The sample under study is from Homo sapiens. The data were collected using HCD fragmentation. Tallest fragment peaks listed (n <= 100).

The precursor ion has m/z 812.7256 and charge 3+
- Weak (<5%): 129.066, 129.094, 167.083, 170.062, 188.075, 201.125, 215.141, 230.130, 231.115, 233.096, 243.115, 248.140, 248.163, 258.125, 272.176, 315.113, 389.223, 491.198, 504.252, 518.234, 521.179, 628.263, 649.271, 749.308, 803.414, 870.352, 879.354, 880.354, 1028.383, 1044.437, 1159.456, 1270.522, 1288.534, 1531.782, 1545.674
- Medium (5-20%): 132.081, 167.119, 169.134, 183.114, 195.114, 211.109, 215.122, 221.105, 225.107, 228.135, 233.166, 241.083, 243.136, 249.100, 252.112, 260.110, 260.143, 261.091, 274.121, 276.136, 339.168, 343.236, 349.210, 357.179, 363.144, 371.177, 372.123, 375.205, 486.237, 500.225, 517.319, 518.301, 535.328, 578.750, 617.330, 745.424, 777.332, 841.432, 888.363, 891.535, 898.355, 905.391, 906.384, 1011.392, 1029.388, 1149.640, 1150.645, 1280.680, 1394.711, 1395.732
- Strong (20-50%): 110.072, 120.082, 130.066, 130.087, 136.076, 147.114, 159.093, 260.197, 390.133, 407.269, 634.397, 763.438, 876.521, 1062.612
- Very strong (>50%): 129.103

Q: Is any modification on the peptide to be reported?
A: No, none.

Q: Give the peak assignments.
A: 147.114: y1; 260.197: y2; 407.269: y3; 535.328: y4; 634.397: y5; 763.438: y6; 876.521: y7; 1062.612: y8; 1149.640: y9; 1280.680: y10; 1394.711: y11; 1531.782: y12; 260.143: b2; 518.234: b4; 649.271: b5; 777.332: b6; 905.391: b7; 578.750: b9^2+; 129.103: y1-H2O; 130.087: y1-NH3; 517.319: y4-H2O; 518.301: y4-NH3; 745.424: y6-H2O; 243.115: b2-NH3; 371.177: b3-H2O; 500.225: b4-H2O; 888.363: b7-NH3; 1270.522: b10-NH3; 215.141: internal IE-CO; 228.135: internal VQ; 233.096: internal ME-CO; 243.136: internal IE; 248.140: internal QF-CO; 252.112: internal HN; 260.110: internal MQ; 261.091: internal ME; 274.121: internal SW; 276.136: internal QF; 339.168: internal EVQ-H2O; 357.179: internal EVQ; 372.123: internal MEE-H2O; 375.205: internal VQF; 389.223: internal QFL; 390.133: internal MEE; 504.252: internal EVQF; 521.179: internal MEEM; 110.072: imm H; 120.082: imm F; 159.093: imm W; 1150.645: y9 isotope

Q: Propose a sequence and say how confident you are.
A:
1. KMEEMQQHNMSWIEVQFLK: 99%